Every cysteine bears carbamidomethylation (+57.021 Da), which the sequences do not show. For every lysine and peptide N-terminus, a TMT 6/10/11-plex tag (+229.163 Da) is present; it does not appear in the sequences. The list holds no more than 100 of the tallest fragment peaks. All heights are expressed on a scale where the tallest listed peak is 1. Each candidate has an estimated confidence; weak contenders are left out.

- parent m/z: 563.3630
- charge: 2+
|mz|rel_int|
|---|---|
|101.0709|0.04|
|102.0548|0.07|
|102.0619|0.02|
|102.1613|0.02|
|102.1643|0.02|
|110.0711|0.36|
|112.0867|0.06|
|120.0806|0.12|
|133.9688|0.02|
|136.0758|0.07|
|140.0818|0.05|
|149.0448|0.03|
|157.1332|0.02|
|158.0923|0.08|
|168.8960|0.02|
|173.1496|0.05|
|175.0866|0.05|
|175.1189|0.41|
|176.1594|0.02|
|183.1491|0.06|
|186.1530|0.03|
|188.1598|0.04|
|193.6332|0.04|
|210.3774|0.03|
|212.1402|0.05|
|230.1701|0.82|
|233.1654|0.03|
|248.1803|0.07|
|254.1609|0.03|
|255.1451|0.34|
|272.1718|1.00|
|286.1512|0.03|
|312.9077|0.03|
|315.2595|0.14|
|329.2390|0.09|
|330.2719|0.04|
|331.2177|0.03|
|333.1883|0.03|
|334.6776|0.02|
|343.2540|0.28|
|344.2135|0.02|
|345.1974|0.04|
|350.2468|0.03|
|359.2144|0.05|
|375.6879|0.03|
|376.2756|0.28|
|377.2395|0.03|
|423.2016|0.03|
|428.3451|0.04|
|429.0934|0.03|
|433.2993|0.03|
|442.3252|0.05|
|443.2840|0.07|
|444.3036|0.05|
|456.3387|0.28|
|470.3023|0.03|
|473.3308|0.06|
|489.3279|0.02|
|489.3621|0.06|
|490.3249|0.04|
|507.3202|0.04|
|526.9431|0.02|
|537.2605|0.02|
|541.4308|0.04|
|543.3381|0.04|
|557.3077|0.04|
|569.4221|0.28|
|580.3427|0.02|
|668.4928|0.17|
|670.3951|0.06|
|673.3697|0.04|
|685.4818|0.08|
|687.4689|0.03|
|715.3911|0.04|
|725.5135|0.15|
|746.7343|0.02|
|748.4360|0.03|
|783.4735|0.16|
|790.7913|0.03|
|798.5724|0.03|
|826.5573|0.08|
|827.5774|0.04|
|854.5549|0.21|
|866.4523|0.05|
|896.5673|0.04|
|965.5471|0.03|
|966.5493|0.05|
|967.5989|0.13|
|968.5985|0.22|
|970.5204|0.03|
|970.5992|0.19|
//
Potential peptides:
1. ILLVGEPR [99%]
Mods: only the fixed ones; Elemental formula: C49[13C]4H93N12[15N]O13; Calculated mass: 1124.7120 Da; Bonds covered: 7 of 7; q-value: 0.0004; Precursor neutral mass: 1124.711 Da
Labelled peaks: 272.1718 is y2 | 230.1701 is whole tag | 175.1189 is y1 | 255.1451 is y2-17 | 343.2540 is b1 | 569.4221 is b3 | 456.3387 is b2 | 854.5549 is b6 | 668.4928 is b4 | 783.4735 is y7 | 725.5135 is b5 | 315.2595 is a1 | 158.0923 is y1-17 | 826.5573 is a6 | 102.0548 is imm. E | 670.3951 is y6 | 112.0867 is imm. R-17 | 428.3451 is a2 | 541.4308 is a3 | 557.3077 is y5 | 254.1609 is y2-18

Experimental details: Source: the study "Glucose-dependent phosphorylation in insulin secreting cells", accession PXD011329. Taxon: Rattus norvegicus. Sample conditions: strain: INS-1E; material: cell lysate; medium: Krebs-Ringer bicarbonate HEPES buffer; multiplexed conditions: high glucose 16.7 mM and low glucose 2.5 mM at 5, 30 and 60 min. Proteins were subjected to digestion with trypsin. Instrument of acquisition: LTQ Orbitrap Elite.